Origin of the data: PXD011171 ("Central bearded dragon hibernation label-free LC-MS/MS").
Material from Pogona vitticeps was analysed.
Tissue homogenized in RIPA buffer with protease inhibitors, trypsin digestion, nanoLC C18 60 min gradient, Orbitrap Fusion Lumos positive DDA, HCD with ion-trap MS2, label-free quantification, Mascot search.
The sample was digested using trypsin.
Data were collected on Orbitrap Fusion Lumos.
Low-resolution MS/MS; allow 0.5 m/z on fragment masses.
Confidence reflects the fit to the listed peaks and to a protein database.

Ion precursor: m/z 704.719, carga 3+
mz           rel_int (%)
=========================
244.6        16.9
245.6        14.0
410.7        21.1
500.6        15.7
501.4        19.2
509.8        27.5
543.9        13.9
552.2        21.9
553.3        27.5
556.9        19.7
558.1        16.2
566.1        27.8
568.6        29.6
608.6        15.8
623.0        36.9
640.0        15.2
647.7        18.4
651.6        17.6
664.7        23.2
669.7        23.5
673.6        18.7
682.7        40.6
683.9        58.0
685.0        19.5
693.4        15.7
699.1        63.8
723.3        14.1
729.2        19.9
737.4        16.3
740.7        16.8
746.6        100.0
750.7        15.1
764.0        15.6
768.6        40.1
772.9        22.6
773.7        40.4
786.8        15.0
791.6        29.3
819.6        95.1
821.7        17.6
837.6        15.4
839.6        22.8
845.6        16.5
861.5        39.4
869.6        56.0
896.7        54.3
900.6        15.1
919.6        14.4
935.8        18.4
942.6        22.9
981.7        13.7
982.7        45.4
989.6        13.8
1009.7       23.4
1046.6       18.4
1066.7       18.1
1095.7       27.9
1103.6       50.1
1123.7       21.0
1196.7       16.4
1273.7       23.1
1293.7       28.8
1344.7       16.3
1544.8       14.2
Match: RAGIAVTVAGLGGKDPVQC[Carbamidomethyl]SR - 99%
PTMs: carbamidomethylation on C19; Molecular formula: C88H154N30O28S; Explained intensity: 40%; Bond coverage: 10 of 20; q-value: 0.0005; Protein: protein deglycase (PARK7, A0A6J0U6X8); Residues: 28-48; Precursor neutral mass: 2111.135 Da; Stretches of unproven order: R1-V6, P16-R21
Fragment ions: y6 at 746.6, y7 +D at 861.5, y8 +K at 989.6, y9 +G at 1046.6, y10 +G at 1103.6, y10²⁺ at 552.2, y12 +GL at 1273.7, y13 +A at 1344.7, y15 +TV at 1544.8, b6 at 568.6, b7 +T at 669.7, b8 +V at 768.6, b9 +A at 839.6, b10 +G at 896.7, b11 +L at 1009.7, b12 +G at 1066.7, b13 +G at 1123.7, b15²⁺ +KD at 683.9, y15²⁺ or b17-H2O²⁺ at 772.9, precursor-H2O³⁺ at 699.1